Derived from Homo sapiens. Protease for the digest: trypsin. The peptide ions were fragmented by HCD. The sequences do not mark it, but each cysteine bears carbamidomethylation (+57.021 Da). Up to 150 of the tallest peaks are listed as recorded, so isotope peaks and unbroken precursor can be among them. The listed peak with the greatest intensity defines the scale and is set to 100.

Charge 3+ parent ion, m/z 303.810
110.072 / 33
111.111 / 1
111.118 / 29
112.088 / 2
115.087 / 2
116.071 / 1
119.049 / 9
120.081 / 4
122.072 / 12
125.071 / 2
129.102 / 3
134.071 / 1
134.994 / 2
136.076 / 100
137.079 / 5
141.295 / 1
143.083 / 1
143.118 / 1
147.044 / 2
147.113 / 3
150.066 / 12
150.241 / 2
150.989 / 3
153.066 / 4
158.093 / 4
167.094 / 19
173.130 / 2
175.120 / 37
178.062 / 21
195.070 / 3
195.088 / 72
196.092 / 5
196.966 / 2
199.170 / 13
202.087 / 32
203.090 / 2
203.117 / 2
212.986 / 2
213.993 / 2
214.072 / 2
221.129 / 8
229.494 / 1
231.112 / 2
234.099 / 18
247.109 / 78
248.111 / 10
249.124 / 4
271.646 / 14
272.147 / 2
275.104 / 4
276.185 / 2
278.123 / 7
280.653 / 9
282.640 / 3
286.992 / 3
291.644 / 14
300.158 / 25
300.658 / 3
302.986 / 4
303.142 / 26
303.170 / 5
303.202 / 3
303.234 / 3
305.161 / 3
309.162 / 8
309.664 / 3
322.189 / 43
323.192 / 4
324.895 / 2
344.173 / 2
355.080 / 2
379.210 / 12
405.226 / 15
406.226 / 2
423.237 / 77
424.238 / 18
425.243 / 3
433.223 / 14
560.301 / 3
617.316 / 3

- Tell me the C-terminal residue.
  That is arginine (R).

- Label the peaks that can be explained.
  175.12: y(1)+ +R | 322.19: y(2)+ +F | 423.24: y(3)+ +T | 560.30: y(4)+ +H | 280.65: y(4)++ | 617.32: y(5)+ +G | 309.16: y(5)++ | 158.09: y(1)-NH3+ | 405.23: y(3)-H2O+ | 203.12: y(3)-H2O++ | 271.65: y(4)-H2O++ | 300.16: y(5)-H2O++ | 275.10: b(2)-H2O+ | 167.09: internal GH-CO | 195.09: internal GH | 221.13: internal TF-CO | 231.11: internal TF-H2O | 249.12: internal TF | 110.07: H immonium | 112.09: R-NH3 immonium | 120.08: F immonium | 136.08: Y immonium | 137.08: Y immonium iso1 | 196.09: internal GH iso1 | 272.15: y(4)-H2O++ iso1 | 300.66: y(5)-H2O++ iso1 | 309.66: y(5)++ iso1 | 323.19: y(2)+ iso1 | 406.23: y(3)-H2O+ iso1 | 424.24: y(3)+ iso1 | 425.24: y(3)+ iso2

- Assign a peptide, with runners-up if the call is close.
  EYGHTFR (strong)

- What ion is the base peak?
  That's Y immonium at m/z 136.076, in other words the immonium ion of tyrosine.

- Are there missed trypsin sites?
  There are none.

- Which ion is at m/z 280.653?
  The identity of the m/z 280.653 peak is y(4)++: the last 4 residues (HTFR), charge 2+.

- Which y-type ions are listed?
  y1, y2, y3, y4 and y5.